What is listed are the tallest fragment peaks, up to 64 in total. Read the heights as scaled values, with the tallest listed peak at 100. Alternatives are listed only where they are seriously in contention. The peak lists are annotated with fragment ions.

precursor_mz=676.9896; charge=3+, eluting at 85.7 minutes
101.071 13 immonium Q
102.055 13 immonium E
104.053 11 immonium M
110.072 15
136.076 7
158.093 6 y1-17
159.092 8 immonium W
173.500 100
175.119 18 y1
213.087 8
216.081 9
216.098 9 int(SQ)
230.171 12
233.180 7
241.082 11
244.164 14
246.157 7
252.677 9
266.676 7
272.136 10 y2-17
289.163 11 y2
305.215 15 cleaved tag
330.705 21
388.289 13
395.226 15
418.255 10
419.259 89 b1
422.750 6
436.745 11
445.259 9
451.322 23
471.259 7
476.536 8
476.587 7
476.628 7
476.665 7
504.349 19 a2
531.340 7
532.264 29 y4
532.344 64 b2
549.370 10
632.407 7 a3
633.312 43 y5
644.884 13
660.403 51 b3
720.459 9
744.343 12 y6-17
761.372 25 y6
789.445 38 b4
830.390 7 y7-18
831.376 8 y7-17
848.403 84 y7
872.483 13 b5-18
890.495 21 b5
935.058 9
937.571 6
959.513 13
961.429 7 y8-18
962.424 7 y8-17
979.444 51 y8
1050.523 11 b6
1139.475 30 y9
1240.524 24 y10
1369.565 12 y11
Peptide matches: {"(+304.21)-NIQETC(+57.02)MSQTGWNR": "99%"}
PTMs: a TMTpro tag on the N-terminus and carbamidomethylation on C6 | Molecular formula: C77[13C]7H134N24[15N]2O28S2 | Calculated mass: 2027.9478 Da | Precursor error: -0.4 ppm | Share of listed intensity explained: 65% | Cleavages seen: 12 of 13 | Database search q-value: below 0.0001 | From protein: Glucose-6-phosphate 1-dehydrogenase X (G6pdx, Q00612) | Organism: Mus musculus | Measured neutral mass: 2027.947 Da

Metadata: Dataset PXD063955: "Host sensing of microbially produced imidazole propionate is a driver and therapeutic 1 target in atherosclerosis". Species of origin: Mus musculus. Enzyme used for proteolysis: trypsin. Fragmentation was carried out by HCD, with Orbitrap Fusion as the instrument.